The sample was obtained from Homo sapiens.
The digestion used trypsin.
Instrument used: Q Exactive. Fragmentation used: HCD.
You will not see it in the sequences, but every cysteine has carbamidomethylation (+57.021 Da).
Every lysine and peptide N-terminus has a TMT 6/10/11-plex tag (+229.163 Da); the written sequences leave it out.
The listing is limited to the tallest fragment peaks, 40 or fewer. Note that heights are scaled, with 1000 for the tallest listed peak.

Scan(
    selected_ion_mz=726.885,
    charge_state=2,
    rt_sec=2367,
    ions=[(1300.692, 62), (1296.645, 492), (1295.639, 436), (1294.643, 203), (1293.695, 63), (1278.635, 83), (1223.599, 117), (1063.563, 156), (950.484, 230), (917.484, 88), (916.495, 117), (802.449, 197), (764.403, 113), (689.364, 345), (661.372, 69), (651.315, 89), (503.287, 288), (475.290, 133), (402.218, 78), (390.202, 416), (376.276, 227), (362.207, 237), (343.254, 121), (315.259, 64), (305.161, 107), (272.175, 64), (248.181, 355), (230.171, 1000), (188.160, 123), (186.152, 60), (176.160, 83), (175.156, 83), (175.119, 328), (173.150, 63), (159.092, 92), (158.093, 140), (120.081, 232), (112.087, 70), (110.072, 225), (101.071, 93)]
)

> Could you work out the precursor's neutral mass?
Neutral mass = 2 × (m/z − 1.00728) = 1451.755 Da.

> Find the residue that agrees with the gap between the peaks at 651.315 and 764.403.
They sit 113.088 apart, and that matches leucine or isoleucine (L/I) (residue mass 113.084).

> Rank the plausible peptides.
#1 CIWLNSQFR (0.99)

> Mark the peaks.
175.119 is y1, 651.315 is y5, 764.403 is y6, 950.484 is y7, 1063.563 is y8, 390.202 is b1, 503.287 is b2, 689.364 is b3, 802.449 is b4, 916.495 is b5, 1278.635 is b8, 158.093 is y1-NH3, 305.161 is y2-NH3, 362.207 is a1, 475.290 is a2, 661.372 is a3, 101.071 is imm(Q), 112.087 is imm(R-NH3), 120.081 is imm(F), 159.092 is imm(W), 230.171 is cleaved tag

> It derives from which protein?
Ubiquitin carboxyl-terminal hydrolase 7 (USP7, Q93009), residues 896 to 904.

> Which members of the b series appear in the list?
b1, b2, b3, b4, b5 and b8.

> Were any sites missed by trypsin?
No, none.

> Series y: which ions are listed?
y1, y5, y6, y7 and y8.